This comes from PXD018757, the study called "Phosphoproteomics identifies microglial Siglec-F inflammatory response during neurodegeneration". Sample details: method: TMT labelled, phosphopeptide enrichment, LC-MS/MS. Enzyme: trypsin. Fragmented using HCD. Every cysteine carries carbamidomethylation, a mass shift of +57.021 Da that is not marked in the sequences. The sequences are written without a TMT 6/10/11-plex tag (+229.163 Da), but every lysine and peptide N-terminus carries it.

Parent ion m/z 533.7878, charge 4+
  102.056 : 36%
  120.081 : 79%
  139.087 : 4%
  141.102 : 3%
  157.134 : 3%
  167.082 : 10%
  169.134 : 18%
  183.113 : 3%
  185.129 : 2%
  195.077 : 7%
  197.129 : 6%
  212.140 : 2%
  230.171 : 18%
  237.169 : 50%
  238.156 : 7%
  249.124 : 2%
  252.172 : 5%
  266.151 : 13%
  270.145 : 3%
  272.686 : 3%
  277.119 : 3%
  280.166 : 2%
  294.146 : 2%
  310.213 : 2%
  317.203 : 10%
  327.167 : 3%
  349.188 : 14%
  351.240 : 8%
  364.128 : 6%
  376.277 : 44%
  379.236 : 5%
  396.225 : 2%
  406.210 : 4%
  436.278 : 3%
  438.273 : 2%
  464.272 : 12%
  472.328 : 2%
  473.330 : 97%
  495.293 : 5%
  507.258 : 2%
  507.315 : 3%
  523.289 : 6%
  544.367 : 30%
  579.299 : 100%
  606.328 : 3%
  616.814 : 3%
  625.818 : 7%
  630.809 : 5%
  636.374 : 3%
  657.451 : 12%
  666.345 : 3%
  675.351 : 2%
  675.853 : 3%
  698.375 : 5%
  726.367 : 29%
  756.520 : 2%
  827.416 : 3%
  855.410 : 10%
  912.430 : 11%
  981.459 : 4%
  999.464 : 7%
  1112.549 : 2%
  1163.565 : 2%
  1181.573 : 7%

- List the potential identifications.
  SFDFEGSLS(+79.97)PVIAPK
ID confidence: 99%
Other candidates: none found

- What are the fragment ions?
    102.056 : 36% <Imm-E>
  120.081 : 79% <Imm-F>
  139.087 : 4% <?>
  141.102 : 3% <?>
  157.134 : 3% <internal IA-28>
  167.082 : 10% <?>
  169.134 : 18% <internal PV-28>
  183.113 : 3% <?>
  185.129 : 2% <internal IA>
  195.077 : 7% <?>
  197.129 : 6% <internal PV>
  212.140 : 2% <?>
  230.171 : 18% <intact tag>
  237.169 : 50% <y2^2>
  238.156 : 7% <?>
  249.124 : 2% <internal FE-28>
  252.172 : 5% <?>
  266.151 : 13% <?>
  270.145 : 3% <?>
  272.686 : 3% <y3^2>
  277.119 : 3% <internal FE>
  280.166 : 2% <?>
  294.146 : 2% <?>
  310.213 : 2% <internal PVI>
  317.203 : 10% <b1>
  327.167 : 3% <?>
  349.188 : 14% <?>
  351.240 : 8% <?>
  364.128 : 6% <internal S(+79.97)PV>
  376.277 : 44% <y1>
  379.236 : 5% <?>
  396.225 : 2% <?>
  406.210 : 4% <?>
  436.278 : 3% <a2>
  438.273 : 2% <?>
  464.272 : 12% <b2>
  472.328 : 2% <?>
  473.330 : 97% <y2>
  495.293 : 5% <?>
  507.258 : 2% <?>
  507.315 : 3% <?>
  523.289 : 6% <?>
  544.367 : 30% <y3>
  579.299 : 100% <b3>
  606.328 : 3% <?>
  616.814 : 3% <?>
  625.818 : 7% <?>
  630.809 : 5% <?>
  636.374 : 3% <?>
  657.451 : 12% <y4>
  666.345 : 3% <?>
  675.351 : 2% <?>
  675.853 : 3% <?>
  698.375 : 5% <a4>
  726.367 : 29% <b4>
  756.520 : 2% <y5>
  827.416 : 3% <a5>
  855.410 : 10% <b5>
  912.430 : 11% <b6>
  981.459 : 4% <b7-18>
  999.464 : 7% <b7>
  1112.549 : 2% <b8>
  1163.565 : 2% <?>
  1181.573 : 7% <b9-98>